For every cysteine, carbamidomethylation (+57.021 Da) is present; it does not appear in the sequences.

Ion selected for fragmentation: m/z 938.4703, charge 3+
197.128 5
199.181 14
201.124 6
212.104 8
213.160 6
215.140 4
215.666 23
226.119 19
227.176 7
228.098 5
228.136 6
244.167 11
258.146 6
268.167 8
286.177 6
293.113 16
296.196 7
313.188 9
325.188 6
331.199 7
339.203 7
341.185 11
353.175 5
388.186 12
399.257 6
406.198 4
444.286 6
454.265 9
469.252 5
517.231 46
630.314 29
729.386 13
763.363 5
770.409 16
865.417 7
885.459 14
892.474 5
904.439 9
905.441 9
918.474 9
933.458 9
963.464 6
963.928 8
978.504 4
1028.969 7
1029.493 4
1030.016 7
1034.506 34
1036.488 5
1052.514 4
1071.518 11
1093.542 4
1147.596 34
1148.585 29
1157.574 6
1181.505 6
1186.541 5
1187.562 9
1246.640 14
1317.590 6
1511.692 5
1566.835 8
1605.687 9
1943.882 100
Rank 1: ASSILLTAIPQICQMDWDSTINAHK
How sure: 0.90
Also possible: none
Modified residues: only the fixed ones
Formula: C122H197N33O39S2
Calculated monoisotopic mass: 2812.3888 Da
Mass error: +0.1 ppm
Intensity explained: 31%
Bonds covered: 9 of 24
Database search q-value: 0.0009
Stretches of unproven order: A1-A8, P10-I12, C13-Q14, S19-I21, N22-K25
Labelled peaks:
  228.098 b3-H2O
  268.167 internal LTA-H2O
  286.177 internal LTA
  339.203 internal IPQ
  341.185 b4-H2O
  399.257 internal LLTA
  454.265 b5-H2O
  469.252 y4
  770.409 y7
  885.459 y8
  963.928 y16-NH3++
  1028.969 y17++
  1071.518 y9
  1186.541 y10
  1317.590 y11
  1605.687 y13
  1943.882 y16

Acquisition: Species of origin: Danio rerio. Sample conditions: material: regenerating mandible tissue. The protein sample was treated with trypsin for digestion. The experiment used Q Exactive HF as its mass spectrometer. Fragments with a clear isotope pattern were recalculated as singly charged ions.